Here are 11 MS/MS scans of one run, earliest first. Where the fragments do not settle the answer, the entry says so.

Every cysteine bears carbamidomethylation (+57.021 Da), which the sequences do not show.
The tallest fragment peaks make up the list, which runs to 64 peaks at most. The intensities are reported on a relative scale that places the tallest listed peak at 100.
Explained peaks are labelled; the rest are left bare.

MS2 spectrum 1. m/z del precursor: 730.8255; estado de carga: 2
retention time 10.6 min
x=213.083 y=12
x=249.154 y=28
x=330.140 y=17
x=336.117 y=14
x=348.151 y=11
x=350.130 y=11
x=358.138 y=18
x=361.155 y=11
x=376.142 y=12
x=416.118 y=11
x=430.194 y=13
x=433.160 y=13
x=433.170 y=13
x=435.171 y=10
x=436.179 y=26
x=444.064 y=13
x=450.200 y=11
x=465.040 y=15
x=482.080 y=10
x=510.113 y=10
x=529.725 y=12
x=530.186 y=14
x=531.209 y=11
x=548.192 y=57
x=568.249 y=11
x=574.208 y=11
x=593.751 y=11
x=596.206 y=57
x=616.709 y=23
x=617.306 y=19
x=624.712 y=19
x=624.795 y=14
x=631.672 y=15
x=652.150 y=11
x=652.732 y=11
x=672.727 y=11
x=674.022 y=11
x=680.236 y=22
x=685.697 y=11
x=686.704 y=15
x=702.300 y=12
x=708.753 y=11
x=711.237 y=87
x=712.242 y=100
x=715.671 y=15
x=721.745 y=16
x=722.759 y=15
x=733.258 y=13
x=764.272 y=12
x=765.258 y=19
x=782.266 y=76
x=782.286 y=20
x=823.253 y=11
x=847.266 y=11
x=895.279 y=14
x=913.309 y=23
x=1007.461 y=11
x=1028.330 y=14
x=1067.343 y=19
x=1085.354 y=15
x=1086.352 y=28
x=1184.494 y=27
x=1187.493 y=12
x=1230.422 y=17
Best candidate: no peptide assigned

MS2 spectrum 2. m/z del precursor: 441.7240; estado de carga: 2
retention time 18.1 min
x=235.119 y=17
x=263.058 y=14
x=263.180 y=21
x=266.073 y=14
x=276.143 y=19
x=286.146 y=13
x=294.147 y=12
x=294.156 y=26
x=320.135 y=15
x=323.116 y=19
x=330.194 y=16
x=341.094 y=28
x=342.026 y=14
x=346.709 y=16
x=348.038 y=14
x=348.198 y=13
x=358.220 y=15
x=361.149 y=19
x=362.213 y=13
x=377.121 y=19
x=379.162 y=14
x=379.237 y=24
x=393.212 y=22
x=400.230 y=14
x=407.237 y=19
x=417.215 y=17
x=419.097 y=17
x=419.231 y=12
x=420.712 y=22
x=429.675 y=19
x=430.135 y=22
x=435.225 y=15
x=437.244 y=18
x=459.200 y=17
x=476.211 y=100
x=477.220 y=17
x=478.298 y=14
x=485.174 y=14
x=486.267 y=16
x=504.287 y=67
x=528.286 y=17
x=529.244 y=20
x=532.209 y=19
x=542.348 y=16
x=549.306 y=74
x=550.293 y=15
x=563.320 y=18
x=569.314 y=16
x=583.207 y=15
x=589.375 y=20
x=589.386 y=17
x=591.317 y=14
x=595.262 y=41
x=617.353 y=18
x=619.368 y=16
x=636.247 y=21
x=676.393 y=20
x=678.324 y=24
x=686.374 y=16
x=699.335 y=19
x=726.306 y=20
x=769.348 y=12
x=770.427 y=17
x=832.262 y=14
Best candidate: unassigned

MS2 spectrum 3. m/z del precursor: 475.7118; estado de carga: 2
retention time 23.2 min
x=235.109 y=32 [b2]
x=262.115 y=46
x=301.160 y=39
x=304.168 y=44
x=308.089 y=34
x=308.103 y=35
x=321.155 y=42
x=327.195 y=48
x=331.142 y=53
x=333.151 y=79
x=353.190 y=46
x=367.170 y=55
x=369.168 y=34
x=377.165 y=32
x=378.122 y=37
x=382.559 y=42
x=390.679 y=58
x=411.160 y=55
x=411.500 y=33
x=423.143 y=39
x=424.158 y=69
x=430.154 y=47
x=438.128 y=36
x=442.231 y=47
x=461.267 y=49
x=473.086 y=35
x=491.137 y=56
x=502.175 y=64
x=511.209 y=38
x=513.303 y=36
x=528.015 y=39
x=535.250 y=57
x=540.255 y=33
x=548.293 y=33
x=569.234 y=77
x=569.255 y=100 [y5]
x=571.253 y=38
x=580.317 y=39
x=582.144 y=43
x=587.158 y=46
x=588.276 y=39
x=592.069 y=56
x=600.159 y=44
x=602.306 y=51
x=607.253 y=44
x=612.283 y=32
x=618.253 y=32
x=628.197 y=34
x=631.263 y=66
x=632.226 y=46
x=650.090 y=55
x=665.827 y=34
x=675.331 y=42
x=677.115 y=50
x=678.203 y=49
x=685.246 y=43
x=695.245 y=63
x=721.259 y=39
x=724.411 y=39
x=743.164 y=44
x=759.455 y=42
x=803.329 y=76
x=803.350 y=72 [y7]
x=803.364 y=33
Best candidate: FSFSGYDK - 0.45

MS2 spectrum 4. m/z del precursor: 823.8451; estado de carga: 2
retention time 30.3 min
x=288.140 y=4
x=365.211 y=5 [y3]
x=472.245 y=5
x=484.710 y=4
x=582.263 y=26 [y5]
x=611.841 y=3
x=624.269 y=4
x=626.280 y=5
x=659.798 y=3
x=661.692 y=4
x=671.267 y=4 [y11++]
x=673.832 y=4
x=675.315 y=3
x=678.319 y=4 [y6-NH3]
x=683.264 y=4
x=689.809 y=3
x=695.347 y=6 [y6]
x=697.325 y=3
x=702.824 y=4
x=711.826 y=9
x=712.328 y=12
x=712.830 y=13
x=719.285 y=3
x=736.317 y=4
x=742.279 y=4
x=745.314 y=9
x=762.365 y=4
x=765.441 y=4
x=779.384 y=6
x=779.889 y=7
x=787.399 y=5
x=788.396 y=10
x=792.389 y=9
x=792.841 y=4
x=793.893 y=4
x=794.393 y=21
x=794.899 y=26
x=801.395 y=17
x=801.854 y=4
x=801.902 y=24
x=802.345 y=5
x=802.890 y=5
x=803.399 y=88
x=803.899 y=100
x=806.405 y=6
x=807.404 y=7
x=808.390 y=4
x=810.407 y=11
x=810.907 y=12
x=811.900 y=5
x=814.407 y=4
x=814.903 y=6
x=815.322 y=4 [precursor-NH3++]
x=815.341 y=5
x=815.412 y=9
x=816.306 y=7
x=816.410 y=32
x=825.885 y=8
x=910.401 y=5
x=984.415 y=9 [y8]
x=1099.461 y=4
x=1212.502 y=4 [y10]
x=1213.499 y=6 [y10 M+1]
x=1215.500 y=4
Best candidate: ASFENNCEIGCFAK - 0.85
Matched intensity: 11%
Residues the ladder does not order: A1-F3, C7-E8, G10-C11, F12-K14

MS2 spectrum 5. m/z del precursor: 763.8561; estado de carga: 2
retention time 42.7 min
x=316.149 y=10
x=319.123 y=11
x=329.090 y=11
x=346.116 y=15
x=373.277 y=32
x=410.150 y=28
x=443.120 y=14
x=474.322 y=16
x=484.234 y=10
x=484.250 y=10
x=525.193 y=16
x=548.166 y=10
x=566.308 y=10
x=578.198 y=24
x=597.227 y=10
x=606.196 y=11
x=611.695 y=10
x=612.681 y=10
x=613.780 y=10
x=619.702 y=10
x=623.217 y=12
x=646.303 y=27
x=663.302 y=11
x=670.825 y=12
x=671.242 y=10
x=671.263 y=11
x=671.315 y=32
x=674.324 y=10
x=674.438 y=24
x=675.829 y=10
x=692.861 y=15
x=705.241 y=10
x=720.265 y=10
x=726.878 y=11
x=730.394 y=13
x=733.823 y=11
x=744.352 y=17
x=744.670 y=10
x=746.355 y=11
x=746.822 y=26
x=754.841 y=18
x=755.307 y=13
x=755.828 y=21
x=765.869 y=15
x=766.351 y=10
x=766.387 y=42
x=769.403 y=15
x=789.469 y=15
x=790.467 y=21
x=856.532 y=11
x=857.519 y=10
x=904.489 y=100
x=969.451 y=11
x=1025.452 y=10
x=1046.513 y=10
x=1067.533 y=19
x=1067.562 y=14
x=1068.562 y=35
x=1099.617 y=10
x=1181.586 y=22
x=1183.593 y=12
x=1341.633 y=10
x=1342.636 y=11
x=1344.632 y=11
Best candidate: no confident match

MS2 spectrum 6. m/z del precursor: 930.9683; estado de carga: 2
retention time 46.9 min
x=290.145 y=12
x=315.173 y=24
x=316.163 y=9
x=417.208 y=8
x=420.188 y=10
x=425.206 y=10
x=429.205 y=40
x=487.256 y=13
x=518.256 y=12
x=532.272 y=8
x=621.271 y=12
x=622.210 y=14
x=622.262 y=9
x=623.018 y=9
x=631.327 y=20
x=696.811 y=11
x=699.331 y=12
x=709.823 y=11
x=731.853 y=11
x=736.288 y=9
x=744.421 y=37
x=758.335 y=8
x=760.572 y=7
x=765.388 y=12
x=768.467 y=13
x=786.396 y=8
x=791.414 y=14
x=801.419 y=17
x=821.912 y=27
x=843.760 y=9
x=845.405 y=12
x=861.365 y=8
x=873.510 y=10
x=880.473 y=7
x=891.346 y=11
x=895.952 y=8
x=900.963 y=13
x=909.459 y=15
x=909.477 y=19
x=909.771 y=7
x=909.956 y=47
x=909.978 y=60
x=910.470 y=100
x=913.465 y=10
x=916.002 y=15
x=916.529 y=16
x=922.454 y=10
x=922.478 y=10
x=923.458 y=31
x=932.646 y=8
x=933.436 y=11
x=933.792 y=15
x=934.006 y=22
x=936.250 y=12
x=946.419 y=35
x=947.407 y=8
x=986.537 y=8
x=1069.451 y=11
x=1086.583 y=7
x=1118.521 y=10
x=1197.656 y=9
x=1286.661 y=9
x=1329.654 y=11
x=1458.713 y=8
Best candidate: no peptide assigned

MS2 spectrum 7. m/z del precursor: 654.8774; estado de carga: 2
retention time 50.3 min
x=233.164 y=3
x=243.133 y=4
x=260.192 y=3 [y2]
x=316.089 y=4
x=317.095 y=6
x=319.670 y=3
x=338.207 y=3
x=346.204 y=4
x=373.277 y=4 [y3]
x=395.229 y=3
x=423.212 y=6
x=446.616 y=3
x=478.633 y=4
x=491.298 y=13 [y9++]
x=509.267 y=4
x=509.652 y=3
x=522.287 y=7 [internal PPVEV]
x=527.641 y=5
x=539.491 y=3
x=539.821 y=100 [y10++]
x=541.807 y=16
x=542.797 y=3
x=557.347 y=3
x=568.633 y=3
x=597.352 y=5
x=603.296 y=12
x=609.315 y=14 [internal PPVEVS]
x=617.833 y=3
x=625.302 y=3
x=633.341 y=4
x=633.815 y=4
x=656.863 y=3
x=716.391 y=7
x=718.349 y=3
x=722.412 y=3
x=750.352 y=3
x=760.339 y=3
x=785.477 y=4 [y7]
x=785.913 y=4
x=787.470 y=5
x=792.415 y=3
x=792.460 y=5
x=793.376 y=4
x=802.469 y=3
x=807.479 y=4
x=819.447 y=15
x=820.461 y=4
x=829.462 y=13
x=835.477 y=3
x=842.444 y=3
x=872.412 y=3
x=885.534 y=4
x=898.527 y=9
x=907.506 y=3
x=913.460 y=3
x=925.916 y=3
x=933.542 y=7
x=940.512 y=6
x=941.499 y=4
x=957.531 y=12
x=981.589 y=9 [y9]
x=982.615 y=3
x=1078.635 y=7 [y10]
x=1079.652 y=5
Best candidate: MVPPVEVSPLIK - 0.45

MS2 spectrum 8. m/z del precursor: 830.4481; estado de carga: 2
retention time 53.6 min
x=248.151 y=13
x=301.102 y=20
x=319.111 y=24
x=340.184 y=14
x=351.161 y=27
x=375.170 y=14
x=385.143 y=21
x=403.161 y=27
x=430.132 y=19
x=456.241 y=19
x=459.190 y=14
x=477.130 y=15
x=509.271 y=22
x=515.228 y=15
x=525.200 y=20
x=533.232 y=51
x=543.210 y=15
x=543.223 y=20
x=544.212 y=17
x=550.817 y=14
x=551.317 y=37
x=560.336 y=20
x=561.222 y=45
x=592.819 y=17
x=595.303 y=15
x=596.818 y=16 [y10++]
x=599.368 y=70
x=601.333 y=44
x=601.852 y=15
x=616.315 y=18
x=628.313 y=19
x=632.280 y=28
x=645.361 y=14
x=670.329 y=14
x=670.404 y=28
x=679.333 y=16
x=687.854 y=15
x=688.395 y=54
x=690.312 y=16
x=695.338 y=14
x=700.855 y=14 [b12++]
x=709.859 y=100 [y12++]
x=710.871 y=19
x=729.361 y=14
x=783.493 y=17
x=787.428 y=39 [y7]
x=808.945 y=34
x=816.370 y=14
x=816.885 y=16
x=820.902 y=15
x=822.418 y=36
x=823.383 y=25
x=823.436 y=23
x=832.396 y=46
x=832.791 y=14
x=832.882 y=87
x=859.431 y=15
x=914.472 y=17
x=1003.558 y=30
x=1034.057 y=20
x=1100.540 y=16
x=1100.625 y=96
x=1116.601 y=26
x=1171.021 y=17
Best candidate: LKPEYLEGLPEMLK - 0.25; or TAAWLTIFVPFSLPP - 0.05

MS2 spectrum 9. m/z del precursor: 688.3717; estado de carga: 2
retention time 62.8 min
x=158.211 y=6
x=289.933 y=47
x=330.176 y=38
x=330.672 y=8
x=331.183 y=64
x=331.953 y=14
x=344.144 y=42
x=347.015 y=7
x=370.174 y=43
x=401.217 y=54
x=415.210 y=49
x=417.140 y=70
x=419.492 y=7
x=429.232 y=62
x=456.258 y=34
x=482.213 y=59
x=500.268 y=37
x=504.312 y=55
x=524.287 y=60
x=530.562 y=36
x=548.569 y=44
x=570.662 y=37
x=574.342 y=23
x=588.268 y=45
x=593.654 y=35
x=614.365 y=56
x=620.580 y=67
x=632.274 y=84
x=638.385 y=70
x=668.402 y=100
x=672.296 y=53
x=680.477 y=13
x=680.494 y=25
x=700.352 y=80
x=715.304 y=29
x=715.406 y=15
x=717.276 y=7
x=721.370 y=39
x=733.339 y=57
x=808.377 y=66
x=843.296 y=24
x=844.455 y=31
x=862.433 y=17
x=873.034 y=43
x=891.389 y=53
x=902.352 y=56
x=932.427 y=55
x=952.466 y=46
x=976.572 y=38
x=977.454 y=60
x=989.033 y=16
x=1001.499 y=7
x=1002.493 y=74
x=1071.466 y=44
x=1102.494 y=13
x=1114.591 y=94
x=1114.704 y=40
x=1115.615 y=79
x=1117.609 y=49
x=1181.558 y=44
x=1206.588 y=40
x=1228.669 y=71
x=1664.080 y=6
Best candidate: not identified

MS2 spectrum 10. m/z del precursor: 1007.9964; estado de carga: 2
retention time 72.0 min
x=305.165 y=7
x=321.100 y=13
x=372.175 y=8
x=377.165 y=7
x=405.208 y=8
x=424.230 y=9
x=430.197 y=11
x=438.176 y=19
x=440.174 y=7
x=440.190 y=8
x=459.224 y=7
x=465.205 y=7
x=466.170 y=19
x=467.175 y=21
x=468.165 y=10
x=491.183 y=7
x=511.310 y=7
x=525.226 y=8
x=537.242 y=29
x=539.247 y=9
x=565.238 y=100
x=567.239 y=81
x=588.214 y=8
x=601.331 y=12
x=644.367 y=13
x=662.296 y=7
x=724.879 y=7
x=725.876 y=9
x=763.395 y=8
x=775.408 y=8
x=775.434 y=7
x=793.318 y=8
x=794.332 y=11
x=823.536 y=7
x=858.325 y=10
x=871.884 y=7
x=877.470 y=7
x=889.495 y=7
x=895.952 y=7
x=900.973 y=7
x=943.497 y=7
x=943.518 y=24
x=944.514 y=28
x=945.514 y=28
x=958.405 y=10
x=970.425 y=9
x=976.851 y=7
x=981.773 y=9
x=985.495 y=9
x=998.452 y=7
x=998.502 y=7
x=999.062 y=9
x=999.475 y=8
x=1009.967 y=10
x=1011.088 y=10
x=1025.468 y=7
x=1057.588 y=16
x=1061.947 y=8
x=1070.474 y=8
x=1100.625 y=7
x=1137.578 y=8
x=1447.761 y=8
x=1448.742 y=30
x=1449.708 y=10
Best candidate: no confident match

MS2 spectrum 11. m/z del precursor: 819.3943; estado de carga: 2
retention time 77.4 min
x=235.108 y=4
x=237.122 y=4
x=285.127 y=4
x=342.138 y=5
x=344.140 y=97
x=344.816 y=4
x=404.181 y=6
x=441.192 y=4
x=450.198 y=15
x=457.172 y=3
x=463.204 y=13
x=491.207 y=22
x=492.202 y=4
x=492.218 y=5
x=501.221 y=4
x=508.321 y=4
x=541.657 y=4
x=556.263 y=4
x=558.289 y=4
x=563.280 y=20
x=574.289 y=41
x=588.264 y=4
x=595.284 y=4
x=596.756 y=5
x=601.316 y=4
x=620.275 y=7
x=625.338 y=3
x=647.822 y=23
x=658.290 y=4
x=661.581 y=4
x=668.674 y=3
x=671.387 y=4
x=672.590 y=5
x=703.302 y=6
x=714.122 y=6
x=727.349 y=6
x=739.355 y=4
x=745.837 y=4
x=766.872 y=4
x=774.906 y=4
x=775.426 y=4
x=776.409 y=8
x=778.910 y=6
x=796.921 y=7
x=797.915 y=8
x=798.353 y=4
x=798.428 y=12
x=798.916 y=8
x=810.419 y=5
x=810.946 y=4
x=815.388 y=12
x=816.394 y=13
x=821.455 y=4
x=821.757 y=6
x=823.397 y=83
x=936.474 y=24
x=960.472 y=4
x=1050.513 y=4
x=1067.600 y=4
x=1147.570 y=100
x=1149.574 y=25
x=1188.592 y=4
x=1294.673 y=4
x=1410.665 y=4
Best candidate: no peptide assigned

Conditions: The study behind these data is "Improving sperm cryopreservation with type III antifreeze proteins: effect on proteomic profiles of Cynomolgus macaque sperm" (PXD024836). Recorded for this sample: organism: Macaca fascicularis; material: sperm. Digested with trypsin. Which instrument? timsTOF Pro.